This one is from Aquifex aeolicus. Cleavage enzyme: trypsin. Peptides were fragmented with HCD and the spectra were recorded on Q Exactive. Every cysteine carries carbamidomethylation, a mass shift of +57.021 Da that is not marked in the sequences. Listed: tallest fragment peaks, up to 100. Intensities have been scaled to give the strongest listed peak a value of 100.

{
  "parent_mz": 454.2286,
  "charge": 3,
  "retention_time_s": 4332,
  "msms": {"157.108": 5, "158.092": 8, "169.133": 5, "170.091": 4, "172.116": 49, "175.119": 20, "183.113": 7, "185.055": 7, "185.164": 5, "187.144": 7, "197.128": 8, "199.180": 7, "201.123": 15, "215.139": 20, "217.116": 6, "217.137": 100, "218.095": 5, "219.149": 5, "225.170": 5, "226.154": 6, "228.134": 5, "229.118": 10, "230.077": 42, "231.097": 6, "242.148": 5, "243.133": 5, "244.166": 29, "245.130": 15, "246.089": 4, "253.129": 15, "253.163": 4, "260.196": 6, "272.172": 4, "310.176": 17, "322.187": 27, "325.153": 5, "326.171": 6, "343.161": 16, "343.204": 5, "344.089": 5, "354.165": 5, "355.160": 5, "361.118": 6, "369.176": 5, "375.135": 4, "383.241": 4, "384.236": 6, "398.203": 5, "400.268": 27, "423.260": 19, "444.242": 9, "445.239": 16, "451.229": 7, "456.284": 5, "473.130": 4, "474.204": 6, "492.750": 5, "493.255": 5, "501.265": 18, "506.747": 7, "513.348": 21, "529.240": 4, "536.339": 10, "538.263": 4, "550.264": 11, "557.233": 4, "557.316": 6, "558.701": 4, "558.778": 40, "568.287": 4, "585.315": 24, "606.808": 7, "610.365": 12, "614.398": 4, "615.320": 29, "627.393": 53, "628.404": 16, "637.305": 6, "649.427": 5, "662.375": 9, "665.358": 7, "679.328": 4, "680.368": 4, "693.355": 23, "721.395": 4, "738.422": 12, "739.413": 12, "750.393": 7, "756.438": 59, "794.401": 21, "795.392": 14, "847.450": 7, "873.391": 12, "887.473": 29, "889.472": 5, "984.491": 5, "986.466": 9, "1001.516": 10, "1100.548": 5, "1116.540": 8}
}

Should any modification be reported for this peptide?
The answer is no.

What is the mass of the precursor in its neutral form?
Subtract 1.00728 from the m/z and multiply the result by 3: 1359.664 Da.

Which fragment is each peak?
217.137: a2, 756.438: y6, 627.393: y5, 230.077: DN internal, 558.778: y9^2, 615.320: y10^2, 887.473: y7, 244.166: y2, 400.268: y3, 513.348: y4, 501.265: y8^2, 343.161: LDN internal, 201.123: LD-CO internal, 245.130: b2, 610.365: y5-NH3, 738.422: y6-H2O, 739.413: y6-NH3, 550.264: b9-H2O^2, 1001.516: y8, 229.118: LD internal, 444.242: y7^2, 1116.540: y9, 606.808: y10-NH3^2, 226.154: y2-H2O, 384.236: NLR internal, 474.204: b4, 361.118: DNM internal, 218.095: NM-CO internal, 493.255: y8-NH3^2 isotope, 492.750: y8-NH3^2, 984.491: y8-NH3, 228.134: NL internal, 246.089: NM internal, 375.135: NME internal, 383.241: y3-NH3

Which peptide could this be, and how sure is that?
MLDNMENLRPK - 99%